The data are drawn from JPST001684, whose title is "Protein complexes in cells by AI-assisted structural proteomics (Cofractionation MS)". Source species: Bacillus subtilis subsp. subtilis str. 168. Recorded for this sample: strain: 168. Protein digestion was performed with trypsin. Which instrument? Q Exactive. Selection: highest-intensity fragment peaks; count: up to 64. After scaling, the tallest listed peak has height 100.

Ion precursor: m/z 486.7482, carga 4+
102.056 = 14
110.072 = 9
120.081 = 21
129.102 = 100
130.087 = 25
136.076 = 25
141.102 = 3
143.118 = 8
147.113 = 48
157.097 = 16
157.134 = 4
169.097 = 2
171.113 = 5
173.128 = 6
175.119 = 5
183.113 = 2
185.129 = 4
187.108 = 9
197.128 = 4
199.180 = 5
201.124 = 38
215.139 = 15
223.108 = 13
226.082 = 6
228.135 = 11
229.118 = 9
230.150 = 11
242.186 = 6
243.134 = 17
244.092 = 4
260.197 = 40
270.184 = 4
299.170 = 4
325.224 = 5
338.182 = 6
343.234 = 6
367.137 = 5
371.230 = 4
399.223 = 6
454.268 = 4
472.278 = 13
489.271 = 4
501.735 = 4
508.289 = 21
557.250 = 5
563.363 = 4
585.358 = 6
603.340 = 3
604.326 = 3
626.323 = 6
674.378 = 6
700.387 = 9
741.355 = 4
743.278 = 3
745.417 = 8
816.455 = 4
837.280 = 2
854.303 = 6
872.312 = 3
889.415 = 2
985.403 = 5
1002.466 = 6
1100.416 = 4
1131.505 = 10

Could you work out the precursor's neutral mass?
From (m/z − 1.00728) × 4 we get 1942.964 Da.

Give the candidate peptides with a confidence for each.
TKIEIDIENFDHNDIK - very strong

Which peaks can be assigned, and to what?
102.056 (E immonium), 110.072 (H immonium), 120.081 (F immonium), 129.102 (y1-H2O), 130.087 (y1-NH3), 147.113 (y1), 230.150 (b2), 242.186 (y2-H2O), 260.197 (y2), 325.224 (b3-H2O), 343.234 (b3), 367.137 (internal DHN), 371.230 (internal KIE), 454.268 (b4-H2O), 472.278 (b4), 489.271 (y4), 501.735 (y8++), 557.250 (y9-H2O++), 585.358 (b5), 626.323 (y5), 700.387 (b6), 741.355 (y6), 1002.466 (y8), 1131.505 (y9)